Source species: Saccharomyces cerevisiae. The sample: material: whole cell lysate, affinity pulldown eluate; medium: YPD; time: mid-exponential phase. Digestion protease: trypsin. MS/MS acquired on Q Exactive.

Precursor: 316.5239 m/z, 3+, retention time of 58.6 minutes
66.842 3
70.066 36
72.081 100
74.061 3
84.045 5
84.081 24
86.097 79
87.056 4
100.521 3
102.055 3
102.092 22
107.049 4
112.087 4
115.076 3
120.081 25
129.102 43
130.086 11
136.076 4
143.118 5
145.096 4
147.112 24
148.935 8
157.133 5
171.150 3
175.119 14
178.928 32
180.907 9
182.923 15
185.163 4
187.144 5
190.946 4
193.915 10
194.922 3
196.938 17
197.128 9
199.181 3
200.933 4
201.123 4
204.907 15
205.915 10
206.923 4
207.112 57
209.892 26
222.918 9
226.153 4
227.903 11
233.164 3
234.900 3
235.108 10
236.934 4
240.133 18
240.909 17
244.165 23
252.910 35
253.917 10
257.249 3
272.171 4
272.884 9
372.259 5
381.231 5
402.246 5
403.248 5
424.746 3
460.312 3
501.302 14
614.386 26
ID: VSFLEKPK
Est. probability: 99%
Modifications: none | Chemical formula: C45H74N10O12 | Theoretical neutral mass: 946.5488 Da | Precursor mass error: +1.2 ppm | Protein match: Nucleoporin POM152 (POM152, P39685) | Position in protein: 915-922 | Organism: Saccharomyces cerevisiae | Observed mass: 946.550 Da
Peak annotations: y1 (147.112), y1^2 (74.061), y2 (244.165), y3 (372.259), y4 (501.302), y5 (614.386), y6^2 (381.231), y7^2 (424.746), y1-H2O (129.102), y1-NH3 (130.086), y2-H2O (226.153), immonium P (70.066), immonium V (72.081), immonium E-H2O (84.045), immonium K-NH3 (84.081), immonium L/I (86.097), immonium E (102.055), immonium F (120.081)